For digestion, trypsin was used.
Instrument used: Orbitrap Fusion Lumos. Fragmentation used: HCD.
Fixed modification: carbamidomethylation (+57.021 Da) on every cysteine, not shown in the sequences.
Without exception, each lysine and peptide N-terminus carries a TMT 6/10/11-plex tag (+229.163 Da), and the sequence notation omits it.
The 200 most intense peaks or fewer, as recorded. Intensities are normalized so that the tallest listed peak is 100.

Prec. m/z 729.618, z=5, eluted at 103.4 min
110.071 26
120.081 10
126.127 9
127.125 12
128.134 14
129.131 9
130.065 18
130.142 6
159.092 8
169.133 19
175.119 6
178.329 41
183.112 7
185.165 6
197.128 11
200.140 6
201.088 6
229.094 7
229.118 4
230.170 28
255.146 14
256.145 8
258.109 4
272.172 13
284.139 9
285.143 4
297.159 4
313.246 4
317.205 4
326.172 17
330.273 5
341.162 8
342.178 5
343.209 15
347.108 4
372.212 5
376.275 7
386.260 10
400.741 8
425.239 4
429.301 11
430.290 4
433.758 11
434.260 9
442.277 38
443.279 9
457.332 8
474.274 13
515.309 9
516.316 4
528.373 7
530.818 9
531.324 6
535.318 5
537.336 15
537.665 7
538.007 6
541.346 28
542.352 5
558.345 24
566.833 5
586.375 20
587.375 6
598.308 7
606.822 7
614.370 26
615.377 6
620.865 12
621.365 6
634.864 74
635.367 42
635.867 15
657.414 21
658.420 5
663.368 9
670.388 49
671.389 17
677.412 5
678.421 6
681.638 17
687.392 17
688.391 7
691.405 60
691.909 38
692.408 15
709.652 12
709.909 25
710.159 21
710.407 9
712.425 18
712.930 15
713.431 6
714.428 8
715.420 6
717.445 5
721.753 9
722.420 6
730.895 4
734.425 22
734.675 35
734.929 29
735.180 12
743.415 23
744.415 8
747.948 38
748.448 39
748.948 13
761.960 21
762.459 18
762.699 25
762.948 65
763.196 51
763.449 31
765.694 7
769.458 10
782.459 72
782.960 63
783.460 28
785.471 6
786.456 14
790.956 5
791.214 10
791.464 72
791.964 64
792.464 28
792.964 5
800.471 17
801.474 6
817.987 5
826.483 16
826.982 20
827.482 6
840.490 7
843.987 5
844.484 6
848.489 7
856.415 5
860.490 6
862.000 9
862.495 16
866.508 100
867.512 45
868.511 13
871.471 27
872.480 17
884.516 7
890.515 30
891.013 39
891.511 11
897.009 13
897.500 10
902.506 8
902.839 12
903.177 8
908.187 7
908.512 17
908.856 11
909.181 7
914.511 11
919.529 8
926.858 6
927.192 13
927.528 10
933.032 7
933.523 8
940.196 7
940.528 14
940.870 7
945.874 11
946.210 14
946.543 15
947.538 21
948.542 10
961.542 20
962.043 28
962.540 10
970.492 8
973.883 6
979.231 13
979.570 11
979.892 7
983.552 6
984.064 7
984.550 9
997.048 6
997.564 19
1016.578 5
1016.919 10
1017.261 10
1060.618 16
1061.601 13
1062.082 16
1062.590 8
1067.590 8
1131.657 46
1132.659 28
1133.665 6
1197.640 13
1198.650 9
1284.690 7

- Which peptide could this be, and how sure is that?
  SLQELFLAHILSPWGAEVKAEPVEVVAPR [very high]

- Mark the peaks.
  y_1 +R (175.119), y_2 +P (272.172), y_3 +A (343.209), y_4 +V (442.277), y_5 +V (541.346), y_6 +E (670.388), y_7 +V (769.458), y_8 +P (866.508), y_8(2+) (433.758), y_11(2+) +KAE (712.425), y_12(2+) +V (761.960), y_13(2+) +E (826.483), y_14(2+) +A (862.000), y_15(2+) +G (890.515), y_16(2+) +W (983.552), b_1 +S (317.205), b_2 +L (430.290), b_3 +Q (558.345), b_4 +E (687.392), b_5 +L (800.471), b_6 +F (947.538), b_7 +L (1060.618), b_8 +A (1131.657), b_9(2+) +H (634.864), b_10(2+) +I (691.405), b_11(2+) +L (747.948), b_12(2+) +S (791.464), b_14(2+) +PW (933.032), b_15(2+) +G (961.542), b_21(3+) (926.858), y_2-NH3 (255.146), b_5-H2O (782.459), internal-PV-CO (169.133), internal-PV (197.128), internal-AE (201.088), internal-EV (229.118), internal-PW-CO (256.145), internal-QE (258.109), internal-PW (284.139), internal-EPV (326.172), internal-PWG (341.162), internal-PVEV (425.239), internal-KA (429.301), internal-VK (457.332), internal-VKA (528.373), internal-EVK (586.375), internal-AEVK (657.414), imm(H) (110.071), imm(F) (120.081), imm(W) (159.092), cleaved tag (230.170), reporter (126.127), reporter (127.125), reporter (128.134), reporter (129.131), reporter (130.142), internal-PW iso1 (285.143), y_8(2+) iso1 (434.260), y_4 iso1 (443.279), y_5 iso1 (542.352), internal-EVK iso1 (587.375), b_9(2+) iso1 (635.367), b_9(2+) iso2 (635.867), internal-AEVK iso1 (658.420), y_6 iso1 (671.389), b_4 iso1 (688.391), b_10(2+) iso1 (691.909), b_10(2+) iso2 (692.408), y_11(2+) iso1 (712.930), y_11(2+) iso2 (713.431), b_11(2+) iso1 (748.448), b_11(2+) iso2 (748.948), y_12(2+) iso1 (762.459), b_5-H2O iso1 (783.460), b_12(2+) iso1 (791.964), b_12(2+) iso2 (792.464), b_12(2+) iso3 (792.964), b_5 iso1 (801.474), y_13(2+) iso1 (826.982), y_13(2+) iso2 (827.482), y_14(2+) iso1 (862.495), y_8 iso1 (867.512), y_8 iso2 (868.511), y_15(2+) iso1 (891.013), y_15(2+) iso2 (891.511), b_21(3+) iso1 (927.192), b_21(3+) iso2 (927.528), b_6 iso1 (948.542), b_15(2+) iso1 (962.043), b_15(2+) iso2 (962.540), b_8 iso1 (1132.659), b_8 iso2 (1133.665)

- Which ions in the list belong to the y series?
  y1, y2, y3, y4, y5, y6, y7, y8, y11, y12, y13, y14, y15 and y16.

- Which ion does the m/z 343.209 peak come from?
  mz=343.209; ion=y_3; description=the last 3 residues (APR), charge 1+